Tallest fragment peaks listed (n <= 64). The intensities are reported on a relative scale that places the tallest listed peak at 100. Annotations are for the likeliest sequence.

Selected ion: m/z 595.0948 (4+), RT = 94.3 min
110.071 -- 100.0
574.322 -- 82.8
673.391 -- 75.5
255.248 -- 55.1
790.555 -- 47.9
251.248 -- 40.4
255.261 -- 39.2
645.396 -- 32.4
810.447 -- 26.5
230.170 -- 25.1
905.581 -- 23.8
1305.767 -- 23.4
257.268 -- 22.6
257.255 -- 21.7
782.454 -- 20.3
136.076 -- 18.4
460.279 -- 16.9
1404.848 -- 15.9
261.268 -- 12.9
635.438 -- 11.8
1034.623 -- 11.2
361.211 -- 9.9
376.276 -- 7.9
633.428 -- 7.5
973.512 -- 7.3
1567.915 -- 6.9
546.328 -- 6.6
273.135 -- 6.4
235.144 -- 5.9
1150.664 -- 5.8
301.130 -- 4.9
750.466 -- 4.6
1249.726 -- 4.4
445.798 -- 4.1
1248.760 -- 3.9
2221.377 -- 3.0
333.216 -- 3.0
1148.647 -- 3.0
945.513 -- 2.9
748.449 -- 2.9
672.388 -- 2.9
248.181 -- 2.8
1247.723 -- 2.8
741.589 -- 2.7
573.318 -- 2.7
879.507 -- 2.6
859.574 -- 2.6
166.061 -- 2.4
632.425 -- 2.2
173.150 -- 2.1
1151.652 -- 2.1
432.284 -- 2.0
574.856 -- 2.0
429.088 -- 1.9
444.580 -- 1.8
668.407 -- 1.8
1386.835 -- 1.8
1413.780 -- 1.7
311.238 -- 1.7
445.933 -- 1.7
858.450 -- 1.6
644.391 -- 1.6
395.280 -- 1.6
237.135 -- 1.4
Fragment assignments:
ion	m/z
y1	376.276
y3	790.555
y4	905.581
y5	1034.623
y7	1248.760
y8	1305.767
y9	1404.848
y10	1567.915
b1	361.211
b2	460.279
b3	574.322
b4	673.391
b5	810.447
b6	973.512
y8-H2O²⁺	644.391
y9-H2O	1386.835
a1	333.216
a2	432.284
a3	546.328
a4	645.396
a5	782.454
a6	945.513
int(VH)	237.135
int(HY-CO)	273.135
int(HY)	301.130
Imm-H	110.071
Imm-Y	136.076
cleaved tag	230.170
Suggested sequence: [+229.1629]-MVNVHYVGTLEN[+0.9840]GK[+229.1629]K[+229.1629]
P(correct): 99%
Molecular formula: C98[13C]12H180N23[15N]3O29S
Theoretical neutral mass: 2376.3444 Da
Mass error: +2.4 ppm
Matched intensity: 67%
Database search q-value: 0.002
Source protein: peptidylprolyl isomerase (A0A3Q2GBB0)
Position in protein: 22-36
Order not shown by the fragments: T9-L10, G13-K14

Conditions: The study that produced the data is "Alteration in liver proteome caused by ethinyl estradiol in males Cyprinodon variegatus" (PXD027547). Sample from Cyprinodon variegatus. Recorded for this sample: run type: fraction series; material: liver; sex: male; TMT mix: 5 ethinyl estradiol 100 ng/L pools and 5 solvent control (DMSO) pools; time: 7 days exposure. Protease used: trypsin. The instrument used was LTQ Orbitrap Elite.